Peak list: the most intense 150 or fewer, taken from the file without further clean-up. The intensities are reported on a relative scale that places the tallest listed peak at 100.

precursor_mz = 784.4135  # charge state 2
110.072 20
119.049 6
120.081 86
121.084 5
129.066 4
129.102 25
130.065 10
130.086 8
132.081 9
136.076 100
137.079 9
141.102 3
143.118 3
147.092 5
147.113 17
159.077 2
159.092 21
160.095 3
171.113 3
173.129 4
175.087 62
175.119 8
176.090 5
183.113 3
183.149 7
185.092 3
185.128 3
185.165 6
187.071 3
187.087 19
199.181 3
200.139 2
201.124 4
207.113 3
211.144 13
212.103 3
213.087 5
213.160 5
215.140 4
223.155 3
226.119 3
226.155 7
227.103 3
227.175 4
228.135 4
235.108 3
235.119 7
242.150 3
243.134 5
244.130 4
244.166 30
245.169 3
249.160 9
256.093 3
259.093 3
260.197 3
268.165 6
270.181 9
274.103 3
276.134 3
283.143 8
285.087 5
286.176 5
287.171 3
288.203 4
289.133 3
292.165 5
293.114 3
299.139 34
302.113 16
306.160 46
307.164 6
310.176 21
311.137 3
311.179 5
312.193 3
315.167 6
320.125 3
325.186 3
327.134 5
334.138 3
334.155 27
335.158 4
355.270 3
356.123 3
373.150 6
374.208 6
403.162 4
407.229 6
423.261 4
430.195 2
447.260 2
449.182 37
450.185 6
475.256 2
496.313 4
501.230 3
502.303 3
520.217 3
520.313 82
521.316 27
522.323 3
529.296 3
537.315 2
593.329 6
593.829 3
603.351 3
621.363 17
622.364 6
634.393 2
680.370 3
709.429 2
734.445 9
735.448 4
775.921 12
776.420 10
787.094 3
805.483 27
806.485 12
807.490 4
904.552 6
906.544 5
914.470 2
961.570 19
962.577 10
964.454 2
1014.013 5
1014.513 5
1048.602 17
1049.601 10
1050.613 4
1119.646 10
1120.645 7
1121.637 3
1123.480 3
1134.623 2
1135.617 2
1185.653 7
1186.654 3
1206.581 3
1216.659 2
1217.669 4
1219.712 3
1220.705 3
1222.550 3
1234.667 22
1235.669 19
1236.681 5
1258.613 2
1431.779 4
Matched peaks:
- 147.113: y1 +K
- 310.176: y2 +Y
- 423.261: y3 +L
- 520.313: y4 +P
- 621.363: y5 +T
- 734.445: y6 +L
- 805.483: y7 +A
- 904.552: y8 +V
- 961.570: y9 +G
- 1048.602: y10 +S
- 1119.646: y11 +A
- 1234.667: y12 +D
- 334.155: b2 +FW
- 449.182: b3 +D
- 520.217: b4 +A
- 129.102: y1-H2O
- 130.086: y1-NH3
- 292.165: y2-H2O
- 502.303: y4-H2O
- 603.351: y5-H2O
- 1216.659: y12-H2O
- 306.160: a2
- 143.118: int. VA-CO
- 159.077: int. AS
- 171.113: int. VA
- 183.149: int. PL-CO
- 185.128: int. AL
- 187.071: int. DA
- 211.144: int. PL
- 215.140: int. LT
- 226.119: int. SGV-H2O
- 228.135: int. GVA
- 244.130: int. SGV
- 256.093: int. DAS-H2O
- 268.165: int. ALT-H2O
- 274.103: int. DAS
- 286.176: int. ALT
- 302.113: int. WD
- 312.193: int. LTP
- 315.167: int. ASGV
- 373.150: int. WDA
- 374.208: int. PLY
- 475.256: int. TPLY
- 120.081: F immonium
- 136.076: Y immonium
- 159.092: W immonium
- 121.084: F immonium isotope
- 137.079: Y immonium isotope
- 160.095: W immonium isotope
- 307.164: a2 isotope
- 311.179: y2 isotope
- 335.158: b2 isotope
- 450.185: b3 isotope
- 521.316: y4 isotope
- 522.323: y4 2nd isotope
- 622.364: y5 isotope
- 735.448: y6 isotope
- 806.485: y7 isotope
- 807.490: y7 2nd isotope
- 962.577: y9 isotope
- 1049.601: y10 isotope
- 1050.613: y10 2nd isotope
- 1120.645: y11 isotope
- 1217.669: y12-H2O isotope
- 1235.669: y12 isotope
- 1236.681: y12 2nd isotope
Call: FWDASGVALTPLYK
Certainty: 0.99
Chemical formula: C76H110N16O20; Mass error: +2.7 ppm; Intensity explained: 64%; Protein: LLGL scribble cell polarity complex component 1 (llgl1, A0A8C4DQN3); Order not fixed by the main ion series: F1-W2

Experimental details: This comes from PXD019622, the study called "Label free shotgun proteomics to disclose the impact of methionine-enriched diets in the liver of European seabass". The sample analysed here came from Dicentrarchus labrax. The sample: material: liver; time: 85 days of feeding. enzyme=trypsin. Measured on Q Exactive.